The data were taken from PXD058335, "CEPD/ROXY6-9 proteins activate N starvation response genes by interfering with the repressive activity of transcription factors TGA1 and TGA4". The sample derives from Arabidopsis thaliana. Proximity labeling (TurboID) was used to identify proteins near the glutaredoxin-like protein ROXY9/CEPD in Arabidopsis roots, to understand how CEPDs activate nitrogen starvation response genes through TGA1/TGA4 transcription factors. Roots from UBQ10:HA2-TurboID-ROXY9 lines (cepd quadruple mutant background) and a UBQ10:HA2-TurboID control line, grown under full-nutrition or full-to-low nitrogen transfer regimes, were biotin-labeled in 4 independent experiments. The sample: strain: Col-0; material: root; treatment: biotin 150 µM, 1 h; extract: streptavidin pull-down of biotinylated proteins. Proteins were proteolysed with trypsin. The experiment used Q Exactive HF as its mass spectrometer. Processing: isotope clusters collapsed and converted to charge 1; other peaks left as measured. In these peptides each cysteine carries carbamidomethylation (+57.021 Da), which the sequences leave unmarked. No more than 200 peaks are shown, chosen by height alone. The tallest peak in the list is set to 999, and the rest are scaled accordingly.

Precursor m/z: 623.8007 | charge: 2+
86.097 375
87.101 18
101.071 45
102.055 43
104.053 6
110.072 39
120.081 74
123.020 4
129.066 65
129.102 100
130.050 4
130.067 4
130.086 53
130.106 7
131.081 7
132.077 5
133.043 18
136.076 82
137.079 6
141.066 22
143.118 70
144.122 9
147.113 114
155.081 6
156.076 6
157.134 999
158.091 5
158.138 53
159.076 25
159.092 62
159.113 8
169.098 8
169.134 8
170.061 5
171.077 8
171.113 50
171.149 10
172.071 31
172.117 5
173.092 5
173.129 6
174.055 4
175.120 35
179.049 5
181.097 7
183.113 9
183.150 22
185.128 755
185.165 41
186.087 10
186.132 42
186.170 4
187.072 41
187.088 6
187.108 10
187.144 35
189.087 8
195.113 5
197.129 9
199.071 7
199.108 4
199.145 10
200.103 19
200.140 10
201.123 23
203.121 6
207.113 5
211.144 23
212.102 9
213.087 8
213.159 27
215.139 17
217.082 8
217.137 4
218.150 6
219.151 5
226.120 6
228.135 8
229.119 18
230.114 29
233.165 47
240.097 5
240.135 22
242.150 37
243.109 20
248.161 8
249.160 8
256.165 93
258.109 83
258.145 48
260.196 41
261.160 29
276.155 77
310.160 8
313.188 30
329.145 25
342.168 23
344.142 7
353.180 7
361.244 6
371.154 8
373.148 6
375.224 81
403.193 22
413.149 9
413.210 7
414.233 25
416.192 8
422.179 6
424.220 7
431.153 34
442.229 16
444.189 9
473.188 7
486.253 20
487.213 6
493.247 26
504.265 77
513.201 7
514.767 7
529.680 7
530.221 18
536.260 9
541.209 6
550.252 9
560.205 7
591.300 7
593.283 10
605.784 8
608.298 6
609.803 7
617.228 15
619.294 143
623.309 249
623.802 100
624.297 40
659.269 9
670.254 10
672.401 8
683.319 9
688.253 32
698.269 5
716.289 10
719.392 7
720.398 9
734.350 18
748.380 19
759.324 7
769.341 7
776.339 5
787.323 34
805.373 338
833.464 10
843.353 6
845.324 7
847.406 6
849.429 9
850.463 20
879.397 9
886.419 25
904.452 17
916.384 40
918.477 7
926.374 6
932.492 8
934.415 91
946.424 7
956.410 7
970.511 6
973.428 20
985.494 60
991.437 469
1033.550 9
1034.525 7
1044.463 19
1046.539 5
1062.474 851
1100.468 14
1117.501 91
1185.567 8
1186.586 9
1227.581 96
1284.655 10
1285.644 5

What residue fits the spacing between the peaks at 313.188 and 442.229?
Between the peaks lies a gap of 129.041, matching glutamate (E), for which the residue mass is 129.043.

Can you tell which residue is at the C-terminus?
Lysine, i.e. K.

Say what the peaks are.
157.134 is a2, 1062.474 is y9, 185.128 is b2, 991.437 is y8, 86.097 is L/I immonium, 805.373 is y6, 619.294 is y5, 147.113 is y1, 129.102 is y1-H2O, 623.802 is parent 2+, 256.165 is b3, 934.415 is y7, 258.109 is AGE internal, 375.224 is y3, 276.155 is y2, 504.265 is y4, 129.066 is AG internal, 159.092 is W immonium, 130.086 is y1-NH3, 158.138 is a2 isotope, 258.145 is y2-H2O, 101.071 is AG-CO internal, 102.055 is E immonium, 186.132 is b2 isotope, 187.072 is GE internal, 242.150 is LAG internal, 431.153 is EWD internal, 313.188 is b4, 159.076 is GE-CO internal, 414.233 is a5, 201.123 is EV-CO internal, 403.193 is y6 2+, 486.253 is y4-H2O, 973.428 is y8-H2O, 1044.463 is y9-H2O, 229.119 is EV internal, 87.101 is L/I immonium isotope, 530.221 is WDEV internal, 442.229 is b5, 444.189 is AGEW internal, 424.220 is b5-H2O, 473.188 is DEVE internal, 373.148 is GEW internal, 487.213 is y8-H2O 2+, 240.097 is AGE-H2O internal

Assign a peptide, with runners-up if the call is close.
  ALAGEWDEVEK (prob. 0.99)

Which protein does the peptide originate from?
Topless-related protein 2 (TPR2, Q9LRZ0), residues 45 to 55; it is shared, with other genes numbering 1.

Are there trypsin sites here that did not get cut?
Missed cleavages: none.

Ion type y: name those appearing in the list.
y1, y2, y3, y4, y5, y6, y7, y8 and y9.